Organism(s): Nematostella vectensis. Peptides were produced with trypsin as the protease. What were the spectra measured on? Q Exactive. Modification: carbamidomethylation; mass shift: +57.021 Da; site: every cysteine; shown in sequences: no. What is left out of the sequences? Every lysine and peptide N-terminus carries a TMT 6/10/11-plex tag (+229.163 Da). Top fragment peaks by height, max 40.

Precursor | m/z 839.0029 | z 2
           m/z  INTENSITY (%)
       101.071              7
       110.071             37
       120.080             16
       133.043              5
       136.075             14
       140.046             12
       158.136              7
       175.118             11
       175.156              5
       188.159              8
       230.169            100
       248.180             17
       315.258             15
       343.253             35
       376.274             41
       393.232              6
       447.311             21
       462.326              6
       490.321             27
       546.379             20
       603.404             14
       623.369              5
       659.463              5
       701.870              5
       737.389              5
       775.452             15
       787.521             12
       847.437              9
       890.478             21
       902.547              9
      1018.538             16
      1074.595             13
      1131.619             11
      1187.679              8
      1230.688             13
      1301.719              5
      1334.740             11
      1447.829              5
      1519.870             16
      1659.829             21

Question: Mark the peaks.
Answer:
101.071  imm. Q
120.080  imm. F
230.169  intact tag
315.258  a1
343.253  b1
376.274  y1
447.311  y2
462.326  a2
490.321  b2
546.379  y3
603.404  b3
659.463  y4
775.452  b5
787.521  y5
890.478  b6
902.547  y6
1018.538  b7
1074.595  y8
1131.619  b8
1187.679  y9
1230.688  b9
1301.719  b10
1334.740  y10

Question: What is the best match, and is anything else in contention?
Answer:
1. LFLGDDQIVAK, very high, 99%

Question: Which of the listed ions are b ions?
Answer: b1, b2, b3, b5, b6, b7, b8, b9 and b10.

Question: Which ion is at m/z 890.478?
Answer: The ion b6 gives the peak at m/z 890.478; it corresponds to the first 6 residues (LFLGDD), charge 1+.

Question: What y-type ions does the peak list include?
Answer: y1, y2, y3, y4, y5, y6, y8, y9 and y10.